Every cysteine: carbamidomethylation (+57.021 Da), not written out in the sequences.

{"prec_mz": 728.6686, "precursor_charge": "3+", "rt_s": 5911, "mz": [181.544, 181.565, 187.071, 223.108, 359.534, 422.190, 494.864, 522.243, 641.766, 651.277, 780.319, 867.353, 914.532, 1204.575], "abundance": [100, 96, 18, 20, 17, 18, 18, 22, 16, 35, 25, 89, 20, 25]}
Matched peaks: 651.277 [y5]; 780.319 [y6]; 867.353 [y7]; 1204.575 [b10]
Best match: VFSWLQQEGELSEEEM(ox)AR, 0.90
PTMs: oxidation on M16 | Intensity explained: 33% | Backbone bonds with an ion: 4 of 17 | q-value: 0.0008 | Protein's organism: Mus musculus | Observed mass: 2182.984 Da

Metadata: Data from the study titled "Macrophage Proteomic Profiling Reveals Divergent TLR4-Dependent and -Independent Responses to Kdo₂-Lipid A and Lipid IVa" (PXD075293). Species sampled: Mus musculus. Sample conditions: strain: immortalized bone-marrow-derived macrophages (iBMDM); material: cells; genotype: AOAH knockout; treatment: Pam3CSK4 priming then transfected Kdo2-lipid A (double stimulation); time: 6 h priming then 24 h transfection. Proteolysis was carried out with trypsin. Fragmentation: HCD; instrument: LTQ Orbitrap Elite.